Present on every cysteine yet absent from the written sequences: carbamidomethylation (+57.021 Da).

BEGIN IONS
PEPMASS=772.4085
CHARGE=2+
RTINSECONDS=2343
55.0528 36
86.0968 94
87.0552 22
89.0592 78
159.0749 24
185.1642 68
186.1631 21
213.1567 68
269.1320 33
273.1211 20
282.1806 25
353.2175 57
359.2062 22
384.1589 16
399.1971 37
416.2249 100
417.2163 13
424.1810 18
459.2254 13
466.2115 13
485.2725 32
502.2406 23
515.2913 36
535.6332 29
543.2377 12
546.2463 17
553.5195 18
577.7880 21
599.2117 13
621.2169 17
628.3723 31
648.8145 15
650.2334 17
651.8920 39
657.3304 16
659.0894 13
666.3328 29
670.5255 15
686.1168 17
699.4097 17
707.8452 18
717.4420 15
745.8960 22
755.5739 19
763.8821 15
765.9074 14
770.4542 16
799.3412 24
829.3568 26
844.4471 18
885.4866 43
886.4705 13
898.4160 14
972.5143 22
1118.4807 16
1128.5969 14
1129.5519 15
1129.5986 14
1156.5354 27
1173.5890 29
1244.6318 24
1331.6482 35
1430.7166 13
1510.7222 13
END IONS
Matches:
  IVSANSSDAAIVGPSR | 0.99
Modified residues: none
Monoisotopic mass: 1542.8002 Da
Cleavages seen: 13 of 15
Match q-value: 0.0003
Source protein: YTH domain-containing family protein (L484_003931, W9QYM7)
Location: 39-54
Ion assignments: 86.10 -> immonium L/I; 87.06 -> immonium N; 159.07 -> internal SA; 185.16 -> a2; 213.16 -> b2; 273.12 -> internal SAN; 282.18 -> b3-H2O; 353.22 -> b4-H2O; 359.21 -> y3; 399.20 -> y4-NH3; 416.22 -> y4; 485.27 -> b5; 515.29 -> y5; 628.37 -> y6; 657.33 -> y14-H2O++; 666.33 -> y14++; 699.41 -> y7; 763.88 -> parent-NH3++; 770.45 -> y8; 885.49 -> y9; 898.42 -> b10-H2O; 972.51 -> y10; 1128.60 -> b12; 1129.60 -> b12 iso1; 1173.59 -> y12; 1244.63 -> y13; 1331.65 -> y14; 1430.72 -> y15

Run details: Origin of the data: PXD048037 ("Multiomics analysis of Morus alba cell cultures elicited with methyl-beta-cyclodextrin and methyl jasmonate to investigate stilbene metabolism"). The specimen is from Morus alba. Sample details: material: suspension culture cells; extract: total protein, phenol extraction, tryptic digest. The proteins had been digested by trypsin. MS2 spectra: CID, acquired on 6550 iFunnel Q-TOF LC/MS.